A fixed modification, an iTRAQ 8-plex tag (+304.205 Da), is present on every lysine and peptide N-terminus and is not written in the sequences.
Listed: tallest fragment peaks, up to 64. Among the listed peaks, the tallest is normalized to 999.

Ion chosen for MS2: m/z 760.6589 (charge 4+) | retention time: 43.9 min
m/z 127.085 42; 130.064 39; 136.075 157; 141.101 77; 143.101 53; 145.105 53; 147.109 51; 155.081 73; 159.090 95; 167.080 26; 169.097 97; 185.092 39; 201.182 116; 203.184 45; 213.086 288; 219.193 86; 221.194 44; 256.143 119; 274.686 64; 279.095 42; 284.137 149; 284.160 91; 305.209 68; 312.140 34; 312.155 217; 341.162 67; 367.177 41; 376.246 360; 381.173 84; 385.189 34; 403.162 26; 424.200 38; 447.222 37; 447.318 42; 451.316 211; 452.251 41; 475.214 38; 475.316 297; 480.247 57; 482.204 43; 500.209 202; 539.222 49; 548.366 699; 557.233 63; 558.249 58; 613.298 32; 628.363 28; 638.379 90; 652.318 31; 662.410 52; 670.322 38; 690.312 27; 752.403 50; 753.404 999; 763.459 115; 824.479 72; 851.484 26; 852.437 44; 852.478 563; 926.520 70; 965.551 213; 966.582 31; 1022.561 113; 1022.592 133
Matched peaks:
451.316,y1 +K
548.366,y2 +P
274.686,y2++
662.410,y3 +N
763.459,y4 +T
926.520,y5 +Y
376.246,b1 +A
475.316,b2 +V
638.379,b3 +Y
753.404,b4 +D
852.478,b5 +V
965.551,b6 +I
1022.592,b7 +G
447.318,a2
824.479,a5
127.085,internal GP-CO
141.101,internal PA-CO
155.081,internal GP
169.097,internal PA
185.092,internal PD-CO
213.086,internal PD
256.143,internal PW-CO
279.095,internal YD
284.137,internal PW
312.155,internal PDV
341.162,internal GPW
381.173,internal PAPD
403.162,internal WTD
475.214,internal PDVY
500.209,internal PWTD
613.298,internal PWTDI
136.075,Imm-Y
159.090,Imm-W
305.209,intact tag
Best hit: AVYDVIGPWTDIPAPDVYTNPK - 0.99
Error: -4.9 ppm
Matched intensity: 80%
Bonds covered: 12 of 21
Precursor neutral mass: 3038.606 Da

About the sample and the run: Origin (species): Thermococcus eurythermalis. Sample conditions: strain: A501; material: cells; medium: Thermococcales rich medium; genome: CP008887-CP008888. Cleaved with trypsin. Instrument of acquisition: TripleTOF 5600.